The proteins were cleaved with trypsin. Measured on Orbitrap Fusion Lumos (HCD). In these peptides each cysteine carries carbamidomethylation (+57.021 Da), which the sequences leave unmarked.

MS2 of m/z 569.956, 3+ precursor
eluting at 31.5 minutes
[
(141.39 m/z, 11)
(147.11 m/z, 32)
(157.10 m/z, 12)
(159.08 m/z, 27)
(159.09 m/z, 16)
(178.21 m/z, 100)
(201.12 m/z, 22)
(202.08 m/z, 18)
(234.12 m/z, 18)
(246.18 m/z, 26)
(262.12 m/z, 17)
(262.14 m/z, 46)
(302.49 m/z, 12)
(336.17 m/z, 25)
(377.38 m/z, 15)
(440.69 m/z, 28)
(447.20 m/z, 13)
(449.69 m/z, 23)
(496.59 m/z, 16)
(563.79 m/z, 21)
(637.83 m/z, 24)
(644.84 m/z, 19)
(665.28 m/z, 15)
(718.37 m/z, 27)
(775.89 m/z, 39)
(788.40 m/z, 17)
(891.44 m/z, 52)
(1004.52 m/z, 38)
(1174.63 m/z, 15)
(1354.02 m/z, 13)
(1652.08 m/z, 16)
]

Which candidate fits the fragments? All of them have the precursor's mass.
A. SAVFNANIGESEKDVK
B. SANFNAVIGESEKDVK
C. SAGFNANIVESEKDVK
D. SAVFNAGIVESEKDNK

Final answer: B, SANFNAVIGESEKDVK.

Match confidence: 0.99
Assignments: {"147.11": "y1", "246.18": "y2", "891.44": "y8", "1004.52": "y9", "1174.63": "y11", "644.84": "y12^2+", "718.37": "y13^2+", "159.08": "b2", "447.20": "int ANFN"}